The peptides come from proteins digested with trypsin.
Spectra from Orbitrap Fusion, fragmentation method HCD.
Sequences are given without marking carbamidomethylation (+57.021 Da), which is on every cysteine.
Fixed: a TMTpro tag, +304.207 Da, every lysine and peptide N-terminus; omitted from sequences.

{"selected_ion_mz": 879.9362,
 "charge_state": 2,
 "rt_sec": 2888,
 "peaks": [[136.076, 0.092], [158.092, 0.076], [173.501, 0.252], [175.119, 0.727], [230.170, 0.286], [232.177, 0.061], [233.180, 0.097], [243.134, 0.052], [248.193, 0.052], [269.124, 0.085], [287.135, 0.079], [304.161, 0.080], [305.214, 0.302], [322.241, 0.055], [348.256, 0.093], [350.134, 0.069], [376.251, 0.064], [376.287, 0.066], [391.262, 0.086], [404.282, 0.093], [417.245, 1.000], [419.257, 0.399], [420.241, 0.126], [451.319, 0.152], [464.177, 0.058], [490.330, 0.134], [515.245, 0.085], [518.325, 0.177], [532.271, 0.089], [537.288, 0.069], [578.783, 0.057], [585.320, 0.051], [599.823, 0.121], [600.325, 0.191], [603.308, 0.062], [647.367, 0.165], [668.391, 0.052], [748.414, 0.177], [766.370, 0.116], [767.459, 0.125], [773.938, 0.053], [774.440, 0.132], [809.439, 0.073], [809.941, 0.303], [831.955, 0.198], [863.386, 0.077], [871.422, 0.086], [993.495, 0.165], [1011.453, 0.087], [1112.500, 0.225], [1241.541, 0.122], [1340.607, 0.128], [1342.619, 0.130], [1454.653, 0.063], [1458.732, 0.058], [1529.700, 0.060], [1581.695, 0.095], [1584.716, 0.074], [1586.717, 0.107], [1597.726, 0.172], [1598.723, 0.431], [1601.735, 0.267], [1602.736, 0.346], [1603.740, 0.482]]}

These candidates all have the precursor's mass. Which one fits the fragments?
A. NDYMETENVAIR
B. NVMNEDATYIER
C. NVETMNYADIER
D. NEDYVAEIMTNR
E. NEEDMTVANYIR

C. Matches (b and y ions) = 3 for A, 8 for B, 16 for C, 3 for D and 3 for E.

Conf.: 99%
Explained peaks: 136.076 = imm(Y), 158.092 = y1-NH3, 175.119 = y1, 243.134 = internal IE, 287.135 = y2-NH3, 304.161 = y2, 305.214 = whole tag, 350.134 = internal YAD, 391.262 = a1, 417.245 = y3, 419.257 = b1, 464.177 = internal NYAD, 490.330 = a2, 515.245 = y4-NH3, 518.325 = b2, 532.271 = y4, 603.308 = y5, 647.367 = b3, 748.414 = b4, 766.370 = y6, 863.386 = y7-NH3, 871.422 = precursor-NH3++, 993.495 = b6, 1011.453 = y8, 1112.500 = y9, 1241.541 = y10, 1340.607 = y11, 1342.619 = b9